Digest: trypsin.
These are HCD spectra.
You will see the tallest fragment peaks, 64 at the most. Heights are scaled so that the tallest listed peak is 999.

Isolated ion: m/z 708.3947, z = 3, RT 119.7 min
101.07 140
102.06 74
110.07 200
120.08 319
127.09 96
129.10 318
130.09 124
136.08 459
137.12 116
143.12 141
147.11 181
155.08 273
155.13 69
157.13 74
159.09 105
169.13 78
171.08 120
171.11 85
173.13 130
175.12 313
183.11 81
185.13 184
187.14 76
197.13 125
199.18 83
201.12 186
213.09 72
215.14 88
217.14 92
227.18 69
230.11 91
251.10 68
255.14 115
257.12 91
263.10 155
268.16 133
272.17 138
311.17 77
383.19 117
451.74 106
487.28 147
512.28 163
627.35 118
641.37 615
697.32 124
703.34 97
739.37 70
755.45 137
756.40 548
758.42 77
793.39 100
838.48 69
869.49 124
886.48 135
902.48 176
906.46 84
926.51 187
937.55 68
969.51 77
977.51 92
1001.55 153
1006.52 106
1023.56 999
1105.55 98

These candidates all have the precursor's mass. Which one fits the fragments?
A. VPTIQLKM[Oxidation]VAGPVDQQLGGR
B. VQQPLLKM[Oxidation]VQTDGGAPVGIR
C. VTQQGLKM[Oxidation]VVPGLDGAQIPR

Choice C, VTQQGLKM[Oxidation]VVPGLDGAQIPR. b and y ions matched: 3 for A, 2 for B and 14 for C.

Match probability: 99%
Peak assignments:
175.12  y1
272.17  y2
641.37  y6
756.40  y7
869.49  y8
926.51  y9
1023.56  y10
512.28  y10^2
201.12  b2
627.35  b6
755.45  b7
902.48  b8
451.74  b8^2
1001.55  b9
255.14  y2-NH3
739.37  y7-NH3
183.11  b2-H2O
311.17  b3-H2O
838.48  b8-CH4SO
937.55  b9-CH4SO
173.13  a2
127.09  int. PG-CO
143.12  int. GL-CO
155.08  int. PG
169.13  int. VP-CO
171.11  int. GL
197.13  int. VP
230.11  int. TQ
257.12  int. QQ
268.16  int. PGL
383.19  int. PGLD
101.07  Imm-Q